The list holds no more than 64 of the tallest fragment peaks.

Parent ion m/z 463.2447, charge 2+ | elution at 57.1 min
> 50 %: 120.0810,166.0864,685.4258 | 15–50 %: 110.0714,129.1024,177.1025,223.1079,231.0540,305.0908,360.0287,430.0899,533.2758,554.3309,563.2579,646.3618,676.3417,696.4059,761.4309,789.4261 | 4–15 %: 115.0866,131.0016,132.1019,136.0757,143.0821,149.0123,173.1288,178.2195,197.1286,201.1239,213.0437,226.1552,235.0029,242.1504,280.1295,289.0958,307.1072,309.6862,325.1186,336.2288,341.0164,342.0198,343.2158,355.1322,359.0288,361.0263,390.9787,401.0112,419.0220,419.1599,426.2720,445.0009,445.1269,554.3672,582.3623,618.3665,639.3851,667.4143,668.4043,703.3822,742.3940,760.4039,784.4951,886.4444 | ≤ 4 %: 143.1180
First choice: KM[Oxidation]LSGIGGF
Confidence: very high
Modifications: oxidation on M2
Share of listed intensity explained: 33%
Backbone bonds with an ion: 4 of 8
Precursor neutral mass: 924.475 Da
Assignments:
120.08,F immonium
166.09,y1
223.11,y2
280.13,y3
533.28,b5
582.36,b6-64
618.37,a6
639.39,b7-64
646.36,b6
696.41,b8-64
703.38,b7
742.39,b8-18
760.40,b8

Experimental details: Sample from Homo sapiens. Sample details: extract: HLA-I bound peptides (immunoprecipitation). Prep note: protease digestion skipped. Acquired on Orbitrap Fusion Lumos with HCD.